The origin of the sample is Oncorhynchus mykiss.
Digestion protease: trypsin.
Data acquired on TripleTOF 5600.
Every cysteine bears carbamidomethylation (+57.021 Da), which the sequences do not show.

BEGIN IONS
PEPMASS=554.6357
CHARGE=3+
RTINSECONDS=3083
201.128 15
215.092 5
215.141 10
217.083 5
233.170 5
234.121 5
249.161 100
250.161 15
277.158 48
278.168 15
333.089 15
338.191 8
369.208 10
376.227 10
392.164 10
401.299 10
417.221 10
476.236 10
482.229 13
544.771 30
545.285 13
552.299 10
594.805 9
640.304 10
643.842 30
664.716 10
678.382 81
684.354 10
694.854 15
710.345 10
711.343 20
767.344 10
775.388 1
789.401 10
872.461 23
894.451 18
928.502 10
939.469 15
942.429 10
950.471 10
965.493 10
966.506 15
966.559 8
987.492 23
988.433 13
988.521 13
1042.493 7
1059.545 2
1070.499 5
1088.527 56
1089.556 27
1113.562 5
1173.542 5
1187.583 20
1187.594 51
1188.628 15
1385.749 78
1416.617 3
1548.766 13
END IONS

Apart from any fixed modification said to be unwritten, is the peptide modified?
No modification to report.

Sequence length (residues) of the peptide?
The peptide is 15 residues long.

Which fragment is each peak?
* 678.382 = y6
* 872.461 = y8
* 987.492 = y9
* 1088.527 = y10
* 544.771 = y10++
* 1187.594 = y11
* 643.842 = y12++
* 1385.749 = y13
* 277.158 = b2
* 376.227 = b3
* 966.506 = b9-H2O
* 249.161 = a2
* 215.141 = int(LT)
* 217.083 = int(TD)

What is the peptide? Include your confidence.
YIVVVTDGHPLTGYK
Match probability: 0.99

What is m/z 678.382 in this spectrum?
That peak, m/z 678.382, is y6: the last 6 residues (PLTGYK), charge 1+.